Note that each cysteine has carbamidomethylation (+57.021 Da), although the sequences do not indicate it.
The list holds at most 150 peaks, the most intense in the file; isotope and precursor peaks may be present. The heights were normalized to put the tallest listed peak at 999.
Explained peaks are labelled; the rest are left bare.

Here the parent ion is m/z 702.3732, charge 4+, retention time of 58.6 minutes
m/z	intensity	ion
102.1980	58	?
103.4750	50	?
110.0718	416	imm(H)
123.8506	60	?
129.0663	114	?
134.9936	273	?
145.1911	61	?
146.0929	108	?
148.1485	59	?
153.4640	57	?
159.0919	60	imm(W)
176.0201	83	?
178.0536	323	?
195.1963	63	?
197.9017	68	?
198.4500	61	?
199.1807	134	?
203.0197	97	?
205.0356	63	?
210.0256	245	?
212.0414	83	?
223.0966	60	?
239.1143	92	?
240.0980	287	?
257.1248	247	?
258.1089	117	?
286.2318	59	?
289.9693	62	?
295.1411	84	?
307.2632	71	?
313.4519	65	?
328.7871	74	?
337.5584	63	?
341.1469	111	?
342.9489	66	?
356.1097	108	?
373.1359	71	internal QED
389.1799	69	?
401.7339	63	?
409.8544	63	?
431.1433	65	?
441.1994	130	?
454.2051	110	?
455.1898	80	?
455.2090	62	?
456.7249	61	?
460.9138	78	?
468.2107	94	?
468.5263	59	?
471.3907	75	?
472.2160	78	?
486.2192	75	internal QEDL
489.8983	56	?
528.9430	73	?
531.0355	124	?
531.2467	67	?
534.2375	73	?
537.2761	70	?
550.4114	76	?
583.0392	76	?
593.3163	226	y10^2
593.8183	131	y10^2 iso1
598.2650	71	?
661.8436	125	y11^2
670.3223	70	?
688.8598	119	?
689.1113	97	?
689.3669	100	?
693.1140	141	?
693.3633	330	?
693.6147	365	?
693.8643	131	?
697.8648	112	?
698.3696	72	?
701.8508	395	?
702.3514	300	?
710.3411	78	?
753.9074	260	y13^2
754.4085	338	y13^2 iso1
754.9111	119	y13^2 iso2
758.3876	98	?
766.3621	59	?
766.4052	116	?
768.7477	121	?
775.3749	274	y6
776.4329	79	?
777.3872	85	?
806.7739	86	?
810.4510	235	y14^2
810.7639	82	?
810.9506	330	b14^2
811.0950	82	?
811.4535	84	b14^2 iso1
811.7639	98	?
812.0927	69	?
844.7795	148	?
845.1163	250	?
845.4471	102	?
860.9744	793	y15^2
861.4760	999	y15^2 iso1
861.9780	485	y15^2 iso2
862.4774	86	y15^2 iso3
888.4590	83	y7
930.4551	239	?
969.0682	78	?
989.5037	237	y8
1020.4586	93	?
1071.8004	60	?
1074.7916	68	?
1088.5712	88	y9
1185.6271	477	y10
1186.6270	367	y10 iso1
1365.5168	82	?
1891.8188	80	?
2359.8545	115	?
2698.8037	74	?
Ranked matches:
- TLEKQEDLKTLLAHPVTLGEQQWK picked at isotope +1 (fairly confident)
Mods: none | Chemical formula: C126H205N33O39 | Intensity explained: 39% | Protein: Ankyrin repeat domain-containing protein 1 (ANKRD1, Q15327) | Position in protein: 38-61 | Measured neutral mass: 2805.464 Da (M+1 peak) | Residues the ladder does not order: T1-K9, L12-A13, G19-K24

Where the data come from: Sample organism: Homo sapiens. Conditions of this sample: strain: U2OS; material: cells; method: Q Exactive HF; fraction: F4. MS/MS fragmentation: HCD.